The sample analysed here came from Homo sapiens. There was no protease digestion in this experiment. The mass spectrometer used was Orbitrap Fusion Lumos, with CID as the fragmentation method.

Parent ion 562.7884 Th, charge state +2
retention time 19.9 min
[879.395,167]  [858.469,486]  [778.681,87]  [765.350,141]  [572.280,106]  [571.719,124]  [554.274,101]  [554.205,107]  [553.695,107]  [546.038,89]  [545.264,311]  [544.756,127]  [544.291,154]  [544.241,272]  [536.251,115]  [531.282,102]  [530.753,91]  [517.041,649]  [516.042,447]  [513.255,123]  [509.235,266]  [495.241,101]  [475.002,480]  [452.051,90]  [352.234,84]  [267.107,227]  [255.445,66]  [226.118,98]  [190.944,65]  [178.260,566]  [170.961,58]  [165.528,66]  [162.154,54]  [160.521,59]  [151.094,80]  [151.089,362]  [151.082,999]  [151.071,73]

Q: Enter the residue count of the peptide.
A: It has 9 residues.

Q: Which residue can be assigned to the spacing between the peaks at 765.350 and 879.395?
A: Gap: 114.045 | Match: asparagine (N) | Residue mass: 114.043

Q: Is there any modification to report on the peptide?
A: No modifications to list.

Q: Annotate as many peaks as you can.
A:
* 858.47 = y7
* 267.11 = b2 +HE
* 509.24 = b4 +LE
* 765.35 = b6 +QQ
* 879.40 = b7 +N
* 495.24 = b8-H2O++
* 554.27 = parent-NH3++

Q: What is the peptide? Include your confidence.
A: HELEQQNKV [0.99]

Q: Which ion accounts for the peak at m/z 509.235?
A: The ion b4 gives the peak at m/z 509.235; it corresponds to the first 4 residues (HELE), charge 1+.

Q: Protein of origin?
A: Neurofilament light polypeptide (NEFL, P07196), residues 109 to 117.

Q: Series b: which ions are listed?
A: b2, b4, b6 and b7.

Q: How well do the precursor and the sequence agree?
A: +0.1 ppm, based on a calculated m/z of 562.7884.